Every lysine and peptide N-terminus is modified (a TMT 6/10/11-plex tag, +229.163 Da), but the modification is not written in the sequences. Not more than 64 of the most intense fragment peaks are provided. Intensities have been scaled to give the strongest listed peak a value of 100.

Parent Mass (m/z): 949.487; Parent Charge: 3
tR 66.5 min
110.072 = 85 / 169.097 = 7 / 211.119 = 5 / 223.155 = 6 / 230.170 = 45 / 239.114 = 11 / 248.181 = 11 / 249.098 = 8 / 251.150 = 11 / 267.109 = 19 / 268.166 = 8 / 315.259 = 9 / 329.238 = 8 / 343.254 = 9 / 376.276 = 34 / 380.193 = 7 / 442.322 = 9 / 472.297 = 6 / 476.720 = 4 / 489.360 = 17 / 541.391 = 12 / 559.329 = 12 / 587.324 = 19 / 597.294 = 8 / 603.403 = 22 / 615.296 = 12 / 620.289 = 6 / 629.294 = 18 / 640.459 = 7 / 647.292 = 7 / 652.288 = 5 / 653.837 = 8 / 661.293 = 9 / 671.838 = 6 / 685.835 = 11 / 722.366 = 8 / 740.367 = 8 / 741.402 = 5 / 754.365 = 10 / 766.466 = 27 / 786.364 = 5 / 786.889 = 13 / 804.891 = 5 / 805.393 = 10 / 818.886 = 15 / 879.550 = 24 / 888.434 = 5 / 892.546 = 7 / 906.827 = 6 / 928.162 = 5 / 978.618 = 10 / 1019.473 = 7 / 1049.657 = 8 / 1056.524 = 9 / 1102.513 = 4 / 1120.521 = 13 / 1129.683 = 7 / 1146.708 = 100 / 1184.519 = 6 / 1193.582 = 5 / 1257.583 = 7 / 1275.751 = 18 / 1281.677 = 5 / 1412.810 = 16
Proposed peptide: IEDM(+15.99)AM(+15.99)MTHLHEPAVLYNLK
Probability correct: 0.80
Other contenders: IEDM(+15.99)AMM(+15.99)THLHEPAVLYNLK (0.15)
Neutral mass: 2845.439 Da
Fragment annotation (top candidate): y8 (1146.708), Imm-H (110.072), cleaved tag (230.170), y1 (376.276), y4 (766.466), y5 (879.550), y3 (603.403), internal HE (267.109), b3 (587.324), y9 (1275.751), y2 (489.360), y10 (1412.810), b8-CH4SO (1120.521), a3 (559.329), internal HL (251.150), internal TH (239.114), b5 (805.393), y6 (978.618), b9^2 (661.293), a1 (315.259), b1 (343.254), internal PAV (268.166), internal HE-H2O (249.098), y7 (1049.657), internal LHE (380.193), y8-NH3 (1129.683), b7-CH4SO (1019.473), internal PA (169.097), b9-CH4SO (1257.583), b2 (472.297), b8 (1184.519), internal HL-CO (223.155), internal TH-CO (211.119), b9-H2O^2 (652.288), parent-CH4SO^3 (928.162), b6-CH4SO (888.434), b5-CH4SO (741.402), b11^2 (786.364)

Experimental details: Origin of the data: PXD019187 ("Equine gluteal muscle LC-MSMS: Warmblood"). Species sampled: Equus caballus. Sample details: strain: Warmblood; material: gluteus medius muscle; mixed groups: myofibrillar myopathy and control horses in one TMT10 set; extract: RIPA buffer protein extract, tryptic peptides. The sample was digested using trypsin. The instrument used was Q Exactive HF.